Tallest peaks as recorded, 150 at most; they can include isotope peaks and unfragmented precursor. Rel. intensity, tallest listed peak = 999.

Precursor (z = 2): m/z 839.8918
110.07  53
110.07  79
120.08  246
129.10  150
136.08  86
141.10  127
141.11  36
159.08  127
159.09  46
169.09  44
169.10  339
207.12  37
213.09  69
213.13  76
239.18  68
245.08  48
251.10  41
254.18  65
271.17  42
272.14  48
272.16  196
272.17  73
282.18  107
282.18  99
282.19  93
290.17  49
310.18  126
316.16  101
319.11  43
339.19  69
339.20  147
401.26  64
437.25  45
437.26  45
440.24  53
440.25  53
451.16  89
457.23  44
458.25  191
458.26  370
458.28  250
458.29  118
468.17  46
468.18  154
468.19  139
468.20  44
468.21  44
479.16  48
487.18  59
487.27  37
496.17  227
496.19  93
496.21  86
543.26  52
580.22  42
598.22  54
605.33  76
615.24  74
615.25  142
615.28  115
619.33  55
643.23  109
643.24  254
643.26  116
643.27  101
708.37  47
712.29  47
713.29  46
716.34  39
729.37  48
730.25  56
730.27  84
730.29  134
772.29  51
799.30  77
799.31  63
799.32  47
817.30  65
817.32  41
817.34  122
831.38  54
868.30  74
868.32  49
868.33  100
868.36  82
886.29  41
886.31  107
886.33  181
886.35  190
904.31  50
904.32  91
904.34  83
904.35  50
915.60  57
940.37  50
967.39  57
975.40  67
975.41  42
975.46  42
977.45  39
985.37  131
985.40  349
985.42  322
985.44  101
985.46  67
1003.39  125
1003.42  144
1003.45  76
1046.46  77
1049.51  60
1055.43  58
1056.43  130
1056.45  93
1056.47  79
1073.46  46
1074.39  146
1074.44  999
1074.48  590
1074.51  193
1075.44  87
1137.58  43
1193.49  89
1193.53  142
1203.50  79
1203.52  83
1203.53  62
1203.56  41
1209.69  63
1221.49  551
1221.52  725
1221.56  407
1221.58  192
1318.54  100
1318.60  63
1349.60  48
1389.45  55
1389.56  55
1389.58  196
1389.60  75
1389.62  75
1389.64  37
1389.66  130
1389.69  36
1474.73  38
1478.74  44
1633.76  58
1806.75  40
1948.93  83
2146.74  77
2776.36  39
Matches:
1) SAVCLPSADDDFPAGTL [probable]
Monoisotopic mass: 1677.7556 Da | Residues the ladder does not order: S1-A2, V3-C4, L5-A8, G15-L17
Explained peaks: y5 (458.26), y6 (605.33), y13 (1318.60), b2 (159.08), b8 (729.37), b11 (1074.44), b12 (1221.52), b13 (1318.54), b14 (1389.60), y3-H2O (272.16), y5-H2O (440.25), y10-H2O (1003.45), b11-H2O (1056.43), b12-H2O (1203.50), a12 (1193.53), precursor-NH3^2 (831.38), immonium F (120.08)

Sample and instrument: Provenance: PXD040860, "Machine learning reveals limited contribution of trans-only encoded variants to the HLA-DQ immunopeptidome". Sample origin: Homo sapiens. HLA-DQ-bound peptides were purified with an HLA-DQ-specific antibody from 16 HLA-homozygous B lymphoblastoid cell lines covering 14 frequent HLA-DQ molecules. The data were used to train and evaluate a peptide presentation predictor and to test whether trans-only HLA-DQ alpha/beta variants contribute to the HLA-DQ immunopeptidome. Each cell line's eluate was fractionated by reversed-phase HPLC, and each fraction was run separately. The sample: run type: fraction series; strain: IHW09090; material: HLA-homozygous B lymphoblastoid cells; medium: RPMI with 15% fetal bovine serum and sodium pyruvate; extract: HLA-DQ-bound peptides (SPVL3 antibody affinity eluate); fraction: RP-HPLC fraction 23. No protease step here; the peptides were measured undigested. Spectra from TripleTOF 5600.